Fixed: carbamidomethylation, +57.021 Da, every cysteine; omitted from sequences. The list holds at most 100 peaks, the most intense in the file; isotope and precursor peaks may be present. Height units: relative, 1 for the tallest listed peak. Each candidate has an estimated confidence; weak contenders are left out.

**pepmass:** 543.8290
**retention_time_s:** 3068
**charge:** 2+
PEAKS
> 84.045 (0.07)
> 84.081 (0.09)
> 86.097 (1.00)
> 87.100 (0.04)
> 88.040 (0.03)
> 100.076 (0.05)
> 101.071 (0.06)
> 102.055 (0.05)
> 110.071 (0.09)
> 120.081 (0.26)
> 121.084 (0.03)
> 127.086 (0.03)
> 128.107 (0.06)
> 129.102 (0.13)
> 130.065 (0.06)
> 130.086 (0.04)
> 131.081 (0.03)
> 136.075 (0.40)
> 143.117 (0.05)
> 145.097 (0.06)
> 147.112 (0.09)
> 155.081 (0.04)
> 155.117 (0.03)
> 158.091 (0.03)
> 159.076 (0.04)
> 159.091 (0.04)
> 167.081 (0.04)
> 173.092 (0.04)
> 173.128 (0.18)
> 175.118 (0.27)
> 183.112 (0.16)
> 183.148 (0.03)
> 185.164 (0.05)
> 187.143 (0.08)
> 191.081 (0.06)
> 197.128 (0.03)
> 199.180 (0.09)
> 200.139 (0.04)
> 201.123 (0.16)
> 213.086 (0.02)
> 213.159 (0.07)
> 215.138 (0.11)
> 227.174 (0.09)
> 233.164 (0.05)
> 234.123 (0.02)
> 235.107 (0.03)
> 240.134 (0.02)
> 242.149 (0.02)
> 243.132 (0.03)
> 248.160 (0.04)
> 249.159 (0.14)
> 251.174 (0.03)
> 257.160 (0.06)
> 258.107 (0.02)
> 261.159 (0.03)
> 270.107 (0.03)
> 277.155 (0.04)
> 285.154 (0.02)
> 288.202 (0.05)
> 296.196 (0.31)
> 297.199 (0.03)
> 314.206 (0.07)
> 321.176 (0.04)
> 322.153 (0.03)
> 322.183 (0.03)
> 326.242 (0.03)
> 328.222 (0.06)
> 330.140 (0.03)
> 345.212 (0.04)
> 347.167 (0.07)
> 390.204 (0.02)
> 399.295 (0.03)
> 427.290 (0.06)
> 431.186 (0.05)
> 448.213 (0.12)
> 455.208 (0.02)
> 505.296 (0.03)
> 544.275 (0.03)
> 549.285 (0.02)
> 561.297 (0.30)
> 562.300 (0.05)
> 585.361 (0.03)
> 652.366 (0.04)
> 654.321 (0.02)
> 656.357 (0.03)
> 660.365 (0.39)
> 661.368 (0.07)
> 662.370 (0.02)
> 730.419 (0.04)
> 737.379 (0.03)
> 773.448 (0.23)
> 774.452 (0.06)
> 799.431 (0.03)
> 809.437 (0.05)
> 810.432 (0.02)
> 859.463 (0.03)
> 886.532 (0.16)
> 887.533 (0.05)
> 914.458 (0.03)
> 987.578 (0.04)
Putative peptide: VTLLVITGDR, 99%
Chemical formula: C48H87N13O15 | Matched intensity: 59% | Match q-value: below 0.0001 | From protein: ATP synthase gamma chain, chloroplastic (ATPC, Q41075) | Location: 133-142 | Taxon: Phaeodactylum tricornutum | Neutral mass: 1085.643 Da
Explained peaks:
Imm-L/I 86.097
Imm-L/I isotope 87.100
Imm-D 88.040
internal-TG-28 131.081
y1-17 158.091
internal-TG 159.076
a2 173.128
y1 175.118
b2-18 183.112
internal-LV-28 185.164
internal-TL-28 187.143
internal-TL-18 197.128
internal-LL-28 199.180
b2 201.123
internal-LV 213.159
internal-TL 215.138
internal-LL 227.174
b3-18 296.196
b3-18 isotope 297.199
b3 314.206
internal-LLV 326.242
internal-TLL 328.222
y3-17 330.140
y3 347.167
a4 399.295
b4 427.290
y4-17 431.186
y4 448.213
y5 561.297
y5 isotope 562.300
y6 660.365
y6 isotope 661.368
y7 773.448
y7 isotope 774.452
y8 886.532
y8 isotope 887.533
y9 987.578
Probable second peptide in the scan: YLFIEVSSK (2+), giving y1 147.112, b2 277.155, y3 321.176, y5 549.285, y6 662.370, y7 809.437

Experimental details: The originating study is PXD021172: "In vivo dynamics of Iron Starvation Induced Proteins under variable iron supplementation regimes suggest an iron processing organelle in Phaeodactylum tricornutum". The sample material stems from Phaeodactylum tricornutum. Cells grown in Mf medium, then 3 days iron-deficient ± 1 µM Ga(III)-DFCH; sonication with digitonin, acetone precipitation, trypsin digestion, ZipTip desalting; nanoLC C18 50 cm, 2 h gradient, Q Exactive Plus, HCD Top20 DDA. The sample: material: cells. Protease used: trypsin. Spectrometer: Q Exactive Plus.